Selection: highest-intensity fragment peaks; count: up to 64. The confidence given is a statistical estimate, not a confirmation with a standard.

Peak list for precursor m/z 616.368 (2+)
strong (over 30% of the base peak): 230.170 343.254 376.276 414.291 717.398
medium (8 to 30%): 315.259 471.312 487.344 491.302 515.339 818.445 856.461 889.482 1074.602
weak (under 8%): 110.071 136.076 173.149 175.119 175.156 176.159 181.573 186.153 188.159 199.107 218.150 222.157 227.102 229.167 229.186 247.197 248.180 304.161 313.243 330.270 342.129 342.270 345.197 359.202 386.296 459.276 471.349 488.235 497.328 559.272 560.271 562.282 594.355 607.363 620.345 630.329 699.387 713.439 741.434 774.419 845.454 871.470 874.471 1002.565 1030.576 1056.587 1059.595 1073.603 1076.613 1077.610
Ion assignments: 376.276 (y1 +K(tmt)) | 491.302 (y2 +D) | 620.345 (y3 +E) | 717.398 (y4 +P) | 359.202 (y4++) | 818.445 (y5 +T) | 889.482 (y6 +A) | 343.254 (b1 +(tmt)-L) | 414.291 (b2 +A) | 515.339 (b3 +T) | 741.434 (b5 +PE) | 856.461 (b6 +D) | 699.387 (y4-H2O) | 871.470 (y6-H2O) | 497.328 (b3-H2O) | 315.259 (a1) | 386.296 (a2) | 487.344 (a3) | 713.439 (a5) | 607.363 (parent-H2O++) | 199.107 (int. TP) | 227.102 (int. PE) | 342.129 (int. PED) | 230.170 (cleaved tag)
Candidates:
1. (tmt)-LATPEDK(tmt) 99%
Modifications: a TMT 6/10/11-plex tag on the N-terminus and a TMT 6/10/11-plex tag on K7
Molecular formula: C49[13C]8H96N10[15N]2O17
Theoretical neutral mass: 1230.7225 Da
Matched intensity: 76%
Measured neutral mass: 1230.721 Da

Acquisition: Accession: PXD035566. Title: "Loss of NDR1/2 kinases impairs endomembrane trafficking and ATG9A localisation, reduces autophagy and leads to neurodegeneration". Organism: Mus musculus. Recorded for this sample: strain: C57BL/6J background; material: hippocampus; time: postnatal day 20; extract: total proteome (phospho-enrichment flow-through), high-pH reversed-phase fraction; tmt mix: 5 control and 5 Ndr1/2 double knockout hippocampi; fraction: high-pH fraction 4. Enzyme used for proteolysis: trypsin. Spectra were acquired by HCD fragmentation; the instrument was Orbitrap Eclipse.